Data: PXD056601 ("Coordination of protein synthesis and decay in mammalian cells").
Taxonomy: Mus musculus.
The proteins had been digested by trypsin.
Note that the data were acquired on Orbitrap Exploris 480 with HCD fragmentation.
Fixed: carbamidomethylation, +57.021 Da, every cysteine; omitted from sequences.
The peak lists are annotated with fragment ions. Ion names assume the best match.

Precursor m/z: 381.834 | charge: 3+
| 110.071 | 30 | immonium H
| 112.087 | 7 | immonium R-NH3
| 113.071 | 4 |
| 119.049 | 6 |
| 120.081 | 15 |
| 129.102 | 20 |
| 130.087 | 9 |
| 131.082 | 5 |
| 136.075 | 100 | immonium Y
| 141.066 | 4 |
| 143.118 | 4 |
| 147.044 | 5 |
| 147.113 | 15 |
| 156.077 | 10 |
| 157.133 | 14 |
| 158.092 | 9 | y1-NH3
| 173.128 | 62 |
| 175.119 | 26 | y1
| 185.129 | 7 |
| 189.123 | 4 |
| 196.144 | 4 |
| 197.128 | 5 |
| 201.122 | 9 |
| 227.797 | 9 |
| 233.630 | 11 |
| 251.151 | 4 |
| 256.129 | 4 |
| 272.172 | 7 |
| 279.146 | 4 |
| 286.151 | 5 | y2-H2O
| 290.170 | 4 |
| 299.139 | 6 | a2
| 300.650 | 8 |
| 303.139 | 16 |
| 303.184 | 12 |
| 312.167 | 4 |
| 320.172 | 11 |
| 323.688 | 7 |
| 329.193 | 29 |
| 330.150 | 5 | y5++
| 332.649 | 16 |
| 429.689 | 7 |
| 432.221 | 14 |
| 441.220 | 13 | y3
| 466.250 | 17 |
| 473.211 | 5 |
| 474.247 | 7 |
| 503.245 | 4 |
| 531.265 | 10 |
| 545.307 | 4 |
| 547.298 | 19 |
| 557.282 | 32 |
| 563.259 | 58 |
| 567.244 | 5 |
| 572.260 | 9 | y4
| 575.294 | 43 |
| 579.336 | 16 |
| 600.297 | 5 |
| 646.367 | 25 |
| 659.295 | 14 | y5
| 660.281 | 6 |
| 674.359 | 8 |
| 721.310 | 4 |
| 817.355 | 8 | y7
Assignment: YYGTSMHER [confident]
Modifications: none
Elemental formula: C49H70N14O16S
Monoisotopic mass: 1142.4815 Da
Intensity explained: 27%
Backbone bonds with an ion: 5 of 8
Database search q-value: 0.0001
Source protein: Carnosine N-methyltransferase (Carnmt1, Q80UY1)
Residues: 66-74
Taxon: Mus musculus
Precursor neutral mass: 1142.480 Da
Residues whose order the peaks leave open: G3-T4, H7-E8